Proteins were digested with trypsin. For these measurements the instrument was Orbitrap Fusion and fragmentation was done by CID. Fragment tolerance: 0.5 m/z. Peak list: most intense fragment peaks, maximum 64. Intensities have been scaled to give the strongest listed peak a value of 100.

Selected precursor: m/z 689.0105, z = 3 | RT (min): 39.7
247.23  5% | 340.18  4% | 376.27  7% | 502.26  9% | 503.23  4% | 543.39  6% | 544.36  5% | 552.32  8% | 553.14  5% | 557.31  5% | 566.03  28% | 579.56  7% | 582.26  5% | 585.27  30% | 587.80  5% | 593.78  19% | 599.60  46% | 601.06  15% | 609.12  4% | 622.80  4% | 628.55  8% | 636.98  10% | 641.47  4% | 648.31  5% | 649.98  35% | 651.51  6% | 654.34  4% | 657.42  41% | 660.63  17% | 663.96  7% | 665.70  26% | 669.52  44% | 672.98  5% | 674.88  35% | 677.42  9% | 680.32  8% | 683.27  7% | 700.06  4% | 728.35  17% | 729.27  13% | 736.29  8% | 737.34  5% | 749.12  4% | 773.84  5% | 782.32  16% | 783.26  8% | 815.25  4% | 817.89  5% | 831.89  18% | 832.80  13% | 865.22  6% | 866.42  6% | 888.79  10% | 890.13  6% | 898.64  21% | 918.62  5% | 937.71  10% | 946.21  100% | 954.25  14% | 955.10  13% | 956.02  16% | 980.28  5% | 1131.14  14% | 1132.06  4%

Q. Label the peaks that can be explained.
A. b15++ at 946.21 | b4+ at 599.60 | y11++ at 669.52 | b10++ at 665.70 | y15+++ at 593.78 | b13++ at 831.89 | b5+ at 728.35 | b12++ or y13++ at 782.32 | b9++ at 601.06 | b14++ at 888.79 | y4+ or b3+ at 502.26 | y6+ at 736.29 | y15++ at 890.13 | b8++ at 543.39 | b4-NH3+ at 582.26 | y6+ iso1 at 737.34

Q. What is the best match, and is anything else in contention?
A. [+229.1629]-GNTPESNRDESFVIDR [very strong, 99%]

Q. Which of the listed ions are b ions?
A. b4, b5, b8, b9, b10, b13, b14 and b15.